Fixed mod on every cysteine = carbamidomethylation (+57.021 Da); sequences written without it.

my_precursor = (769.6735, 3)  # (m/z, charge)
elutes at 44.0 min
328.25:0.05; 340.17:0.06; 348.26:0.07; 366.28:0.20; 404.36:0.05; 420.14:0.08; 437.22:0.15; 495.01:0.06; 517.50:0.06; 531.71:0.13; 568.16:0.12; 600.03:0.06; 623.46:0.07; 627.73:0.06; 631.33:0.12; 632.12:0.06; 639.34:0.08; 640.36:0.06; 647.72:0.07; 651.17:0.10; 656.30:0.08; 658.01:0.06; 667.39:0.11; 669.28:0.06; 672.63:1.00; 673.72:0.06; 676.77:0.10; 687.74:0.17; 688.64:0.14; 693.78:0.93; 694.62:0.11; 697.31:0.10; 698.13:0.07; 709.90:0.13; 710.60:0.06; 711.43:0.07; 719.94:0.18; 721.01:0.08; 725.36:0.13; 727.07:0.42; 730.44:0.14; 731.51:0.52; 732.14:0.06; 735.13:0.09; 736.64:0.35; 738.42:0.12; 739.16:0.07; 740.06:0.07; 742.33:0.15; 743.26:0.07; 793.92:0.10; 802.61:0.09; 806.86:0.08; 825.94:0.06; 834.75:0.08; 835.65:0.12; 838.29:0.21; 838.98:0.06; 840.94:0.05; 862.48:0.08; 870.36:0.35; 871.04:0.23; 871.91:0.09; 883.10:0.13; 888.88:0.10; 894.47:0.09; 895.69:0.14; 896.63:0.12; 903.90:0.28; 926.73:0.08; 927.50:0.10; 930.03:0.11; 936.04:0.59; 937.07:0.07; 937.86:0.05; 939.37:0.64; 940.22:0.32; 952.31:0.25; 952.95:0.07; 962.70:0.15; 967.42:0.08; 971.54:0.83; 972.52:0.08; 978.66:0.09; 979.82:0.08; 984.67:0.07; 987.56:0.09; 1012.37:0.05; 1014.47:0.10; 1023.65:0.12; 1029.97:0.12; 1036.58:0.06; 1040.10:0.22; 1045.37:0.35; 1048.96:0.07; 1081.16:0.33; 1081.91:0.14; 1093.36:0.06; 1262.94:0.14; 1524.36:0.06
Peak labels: 404.36 (y3 +WAK) | 517.50 (y4 +I) | 631.33 (y5 +N) | 870.36 (y14²⁺) | 936.04 (y15²⁺ +M) | 971.54 (y16²⁺ +A) | 1040.10 (y17²⁺ +H) | 693.78 (y17³⁺) | 731.51 (y18³⁺ +L) | 366.28 (b3 +DLH) | 437.22 (b4 +A) | 568.16 (b5 +M) | 639.34 (b6 +A) | 531.71 (b9²⁺ +EM[+15.9949]M[+15.9949]) | 838.98 (b14²⁺) | 895.69 (b15²⁺ +N) | 952.31 (b16²⁺ +I) | 1081.16 (b18²⁺ +WA) | 348.26 (b3-H2O) | 697.31 (y11²⁺ or b17³⁺) | 1045.37 (y8 or b17²⁺)
Proposed peptide: DLHAMAEM[+15.9949]M[+15.9949]AENYHNIWAK
Reliability: very high
Competing matches: -
Modifications: oxidation on M8 and oxidation on M9
Chemical formula: C99H147N27O31S3
Error: +3.0 ppm
Share of listed intensity explained: 37%
Backbone bonds with an ion: 11 of 18
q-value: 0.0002
Organism: Mus musculus
Neutral mass: 2305.999 Da
Residues whose order the peaks leave open: E7-M9, A10-H14, W17-A18

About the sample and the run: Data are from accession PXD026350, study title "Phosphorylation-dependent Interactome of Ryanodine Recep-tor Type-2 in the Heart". The sample originates from Mus musculus. Experimental condition: material: heart ventricle lysate. For digestion, trypsin was used. Note that the data were acquired on LTQ Orbitrap Discovery with CID fragmentation. Fragment m/z values are accurate only to about 0.5.